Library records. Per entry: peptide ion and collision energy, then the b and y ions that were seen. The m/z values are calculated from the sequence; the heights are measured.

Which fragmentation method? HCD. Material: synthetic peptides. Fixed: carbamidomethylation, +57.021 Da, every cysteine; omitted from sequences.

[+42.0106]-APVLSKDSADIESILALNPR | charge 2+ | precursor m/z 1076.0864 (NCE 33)
175.119 13 y(1)
211.108 64 b(2)
272.172 29 y(2)
310.176 100 b(3)
386.215 26 y(3)
423.260 23 b(4)
499.299 17 y(4)
510.292 6 b(5)
570.336 22 y(5)
683.420 21 y(6)
753.414 15 b(7)
796.504 6 y(7)
821.444 9 y(15)++
864.960 8 y(16)++
883.536 24 y(8)
921.502 13 y(17)++
1012.579 26 y(9)
1019.563 26 y(19)++
1026.510 10 b(10)
1125.663 33 y(10)
1240.690 24 y(11)
1311.727 20 y(12)
1398.759 29 y(13)
1513.786 42 y(14)
1641.881 8 y(15)
1728.913 20 y(16)

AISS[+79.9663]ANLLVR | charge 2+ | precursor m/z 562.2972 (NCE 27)
175.119 27 y(1)
185.128 81 b(2)
272.160 12 b(3)
274.187 28 y(2)
387.271 30 y(3)
470.237 24 y(8)++
500.355 20 y(4)
526.779 6 y(9)++
614.398 51 y(5)
624.239 5 b(6)
685.436 21 y(6)
737.323 7 b(7)
852.434 29 y(7)
939.466 100 y(8)

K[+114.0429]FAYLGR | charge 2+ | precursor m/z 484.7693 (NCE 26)
175.119 3 y(1)
232.140 17 y(2)
345.224 17 y(3)
390.214 17 b(2)
461.251 18 b(3)
508.288 35 y(4)
579.325 100 y(5)
624.314 5 b(4)
726.393 32 y(6)
737.398 4 b(5)

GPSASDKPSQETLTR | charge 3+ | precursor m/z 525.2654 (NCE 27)
155.081 23 b(2)
175.119 1 y(1)
242.114 11 b(3)
276.167 2 y(2)
313.151 6 b(4)
389.251 3 y(3)
400.183 1 b(5)
466.246 5 y(8)++
490.298 7 y(4)
530.293 8 y(9)++
542.749 2 b(11)++
587.807 9 y(10)++
619.341 8 y(5)
631.323 54 y(11)++
643.305 1 b(7)
666.841 38 y(12)++
710.357 100 y(13)++
747.400 1 y(6)
834.432 2 y(7)
931.484 14 y(8)

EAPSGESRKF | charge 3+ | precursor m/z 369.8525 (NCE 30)
166.086 7 y(1)
201.087 6 b(2)
269.161 14 y(4)++
294.181 3 y(2)
333.682 4 y(5)++
362.193 30 y(6)++
405.709 100 y(7)++
450.282 1 y(3)
454.235 58 y(8)++
489.754 1 y(9)++
537.314 24 y(4)
666.357 9 y(5)
723.378 30 y(6)
810.410 58 y(7)

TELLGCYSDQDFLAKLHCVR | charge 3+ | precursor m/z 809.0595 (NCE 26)
175.119 2 y(1)
231.098 41 b(2)
344.182 49 b(3)
434.218 2 y(3)
457.266 10 b(4)
514.287 2 b(5)
571.277 4 y(4)
572.326 2 y(9)++
674.318 2 b(6)
684.361 5 y(5)
693.869 5 y(11)++
751.383 6 y(12)++
794.899 16 y(13)++
812.456 3 y(6)
876.430 20 y(14)++
883.493 3 y(7)
956.446 18 y(15)++
984.956 100 y(16)++
1041.498 38 y(17)++
1098.040 17 y(18)++
1143.646 2 y(9)

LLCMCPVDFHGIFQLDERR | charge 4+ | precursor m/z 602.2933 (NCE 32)
166.114 4 y(2)++
175.119 7 y(1)
227.175 16 b(2)
230.635 12 y(3)++
331.220 3 y(2)
387.206 11 b(3)
424.227 5 y(10)+++
460.263 6 y(3)
473.249 7 y(11)+++
482.254 1 y(7)++
511.592 3 y(12)+++
544.615 3 y(13)+++
567.307 16 y(9)++
576.965 30 y(14)+++
630.309 23 y(15)+++
635.836 10 y(10)++
709.370 27 y(11)++
722.333 4 b(12)++
727.333 4 y(17)+++
766.884 25 y(12)++
816.432 11 y(6)
864.944 100 y(14)++
944.960 32 y(15)++
1010.480 6 y(16)++

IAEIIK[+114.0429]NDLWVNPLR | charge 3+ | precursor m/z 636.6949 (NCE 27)
175.119 8 y(1)
185.128 55 b(2)
250.153 1 y(4)++
299.687 3 y(5)++
314.171 58 b(3)
385.256 47 y(3)
392.727 10 y(6)++
427.255 37 b(4)
449.269 2 y(7)++
499.299 85 y(4)
506.277 5 b(8)++
506.782 1 y(8)++
540.339 11 b(5)
562.819 2 b(9)++
563.804 2 y(9)++
598.367 100 y(5)
655.859 5 b(10)++
684.873 47 y(10)++
705.393 2 b(11)++
741.415 61 y(11)++
762.414 1 b(12)++
782.477 5 b(6)
784.446 94 y(6)
797.957 29 y(12)++
862.478 42 y(13)++
896.520 1 b(7)
897.531 16 y(7)
897.997 35 y(14)++
1011.547 12 b(8)
1012.557 14 y(8)
1124.631 14 b(9)
1126.600 30 y(9)
1310.710 4 b(10)
1368.738 9 y(10)
1481.822 1 y(11)

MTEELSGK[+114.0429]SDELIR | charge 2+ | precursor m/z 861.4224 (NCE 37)
175.119 30 y(1)
233.095 15 b(2)
288.203 5 y(2)
362.138 13 b(3)
401.287 14 y(3)
491.181 10 b(4)
530.330 41 y(4)
559.794 2 y(9)++
645.357 11 y(5)
732.389 41 y(6)
974.527 13 y(7)
1031.548 52 y(8)
1118.580 100 y(9)
1231.664 34 y(10)
1360.707 15 y(11)
1489.749 8 y(12)

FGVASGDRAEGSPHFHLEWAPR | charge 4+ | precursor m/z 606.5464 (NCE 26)
205.097 18 b(2)
304.166 12 b(3)
375.203 4 b(4)
454.741 1 y(7)++
529.288 2 y(4)
597.301 5 y(15)+++
635.643 1 y(16)+++
654.650 12 y(17)+++
658.331 2 y(5)
683.661 45 y(18)+++
707.340 100 y(19)+++
717.357 2 y(12)++
740.363 38 y(20)+++
759.370 59 y(21)+++
771.415 2 y(6)
817.397 2 y(14)++
908.474 2 y(7)

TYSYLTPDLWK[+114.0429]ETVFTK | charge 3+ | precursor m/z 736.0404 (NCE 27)
147.113 8 y(1)
248.160 15 y(2)
265.118 63 b(2)
352.150 20 b(3)
395.229 20 y(3)
483.766 5 y(7)++
494.297 7 y(4)
576.806 8 y(8)++
595.345 10 y(5)
633.348 5 y(9)++
690.862 3 y(10)++
724.388 27 y(6)
729.345 3 b(6)
739.388 100 y(11)++
789.912 92 y(12)++
846.454 43 y(13)++
927.985 10 y(14)++
966.525 22 y(7)
971.501 46 y(15)++
1053.033 2 y(16)++
1152.605 17 y(8)
1265.689 4 y(9)
1380.716 3 y(10)
1477.769 42 y(11)
1578.816 7 y(12)

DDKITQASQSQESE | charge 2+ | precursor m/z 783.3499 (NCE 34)
148.060 65 y(1)
231.061 5 b(2)
235.092 100 y(2)
359.156 29 b(3)
364.135 12 y(3)
386.695 4 b(7)++
472.240 57 b(4)
492.194 7 y(4)
537.757 7 b(10)++
573.288 24 b(5)
579.226 8 y(5)
666.307 8 b(12)++
701.346 19 b(6)
707.284 2 y(6)
772.384 20 b(7)
794.316 3 y(7)
859.416 10 b(8)
865.353 2 y(8)
987.474 8 b(9)
1074.506 5 b(10)
1202.565 4 b(11)